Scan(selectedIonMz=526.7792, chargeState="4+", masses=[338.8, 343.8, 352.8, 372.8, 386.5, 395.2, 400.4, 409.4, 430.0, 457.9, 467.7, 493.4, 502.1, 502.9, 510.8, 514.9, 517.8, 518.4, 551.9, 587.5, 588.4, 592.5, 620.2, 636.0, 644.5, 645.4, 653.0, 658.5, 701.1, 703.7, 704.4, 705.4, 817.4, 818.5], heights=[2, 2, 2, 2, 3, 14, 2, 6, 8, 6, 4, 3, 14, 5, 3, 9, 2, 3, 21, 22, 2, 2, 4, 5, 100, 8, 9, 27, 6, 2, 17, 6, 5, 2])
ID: MN[Deamidated]KTDLINAVAEQADLTKK
Probability correct: 80%
Peak labels:
b7++	409.4
y12+++	430.0
b9++ or y9++	502.1
y10++	551.9
y12++	644.5
y18+++ or y6-NH3	658.5
y13++	701.1
b6	704.4
b6 iso1	705.4
b7	817.4
b7 iso1	818.5

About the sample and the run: The sample analysed here came from Staphylococcus aureus subsp. aureus str. Newman. Recorded for this sample: strain: Newman; material: cells; medium: chemically defined medium without methionine; treatment: methionine addition after methionine deprivation; dose: 10 mM methionine. Cleavage enzyme: trypsin. Fragment tolerance: 0.5 m/z.